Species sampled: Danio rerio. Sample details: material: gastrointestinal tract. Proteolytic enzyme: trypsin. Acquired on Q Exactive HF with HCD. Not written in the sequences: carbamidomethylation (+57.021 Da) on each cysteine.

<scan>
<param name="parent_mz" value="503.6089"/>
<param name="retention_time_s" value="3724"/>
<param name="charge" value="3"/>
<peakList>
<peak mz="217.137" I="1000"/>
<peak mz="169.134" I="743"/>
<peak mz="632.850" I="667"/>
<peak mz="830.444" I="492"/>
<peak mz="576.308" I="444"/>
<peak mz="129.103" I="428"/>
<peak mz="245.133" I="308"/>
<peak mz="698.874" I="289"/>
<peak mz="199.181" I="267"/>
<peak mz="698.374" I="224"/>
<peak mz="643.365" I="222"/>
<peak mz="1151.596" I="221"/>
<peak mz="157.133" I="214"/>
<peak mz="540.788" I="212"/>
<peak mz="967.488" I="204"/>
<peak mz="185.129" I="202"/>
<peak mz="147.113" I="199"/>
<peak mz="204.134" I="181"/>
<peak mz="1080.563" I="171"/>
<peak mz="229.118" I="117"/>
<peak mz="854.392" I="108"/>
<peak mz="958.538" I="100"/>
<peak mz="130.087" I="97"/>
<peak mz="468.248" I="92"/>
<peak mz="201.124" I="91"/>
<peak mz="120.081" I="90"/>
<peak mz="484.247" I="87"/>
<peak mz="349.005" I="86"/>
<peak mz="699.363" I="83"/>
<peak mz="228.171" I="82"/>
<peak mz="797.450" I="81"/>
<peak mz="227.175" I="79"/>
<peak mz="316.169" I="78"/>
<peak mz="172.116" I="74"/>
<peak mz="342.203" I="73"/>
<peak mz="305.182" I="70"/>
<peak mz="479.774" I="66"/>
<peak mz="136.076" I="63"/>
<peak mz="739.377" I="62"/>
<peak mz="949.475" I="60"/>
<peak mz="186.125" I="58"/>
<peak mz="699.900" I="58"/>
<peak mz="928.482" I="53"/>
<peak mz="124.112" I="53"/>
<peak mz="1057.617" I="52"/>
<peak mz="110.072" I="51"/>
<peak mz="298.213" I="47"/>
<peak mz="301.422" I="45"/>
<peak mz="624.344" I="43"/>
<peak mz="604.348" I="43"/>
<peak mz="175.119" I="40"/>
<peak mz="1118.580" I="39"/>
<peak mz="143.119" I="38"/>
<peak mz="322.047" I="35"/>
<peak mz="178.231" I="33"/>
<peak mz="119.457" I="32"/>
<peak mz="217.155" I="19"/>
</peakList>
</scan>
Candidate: IMIALLDRDYTGK [0.99]
Theoretical neutral mass: 1507.8069 Da | Matched intensity: 70% | Cleavages seen: 11 of 12 | Species: Danio rerio | Precursor neutral mass: 1507.805 Da
Annotation: 147.113 y1, 204.134 y2, 305.182 y3, 468.248 y4, 739.377 y6, 854.392 y7, 967.488 y8, 484.247 y8^2, 1080.563 y9, 540.788 y9^2, 1151.596 y10, 576.308 y10^2, 632.850 y11^2, 698.374 y12^2, 245.133 b2, 129.103 y1-H2O, 130.087 y1-NH3, 186.125 y2-H2O, 949.475 y8-H2O, 624.344 y11-NH3^2, 217.137 a2, 157.133 internal IA-CO, 185.129 internal IA, 199.181 internal LL-CO, 201.124 internal LD-CO, 227.175 internal LL, 229.118 internal LD, 298.213 internal IAL, 316.169 internal MIA, 342.203 internal LLD, 136.076 Imm-Y, 698.874 y12^2 isotope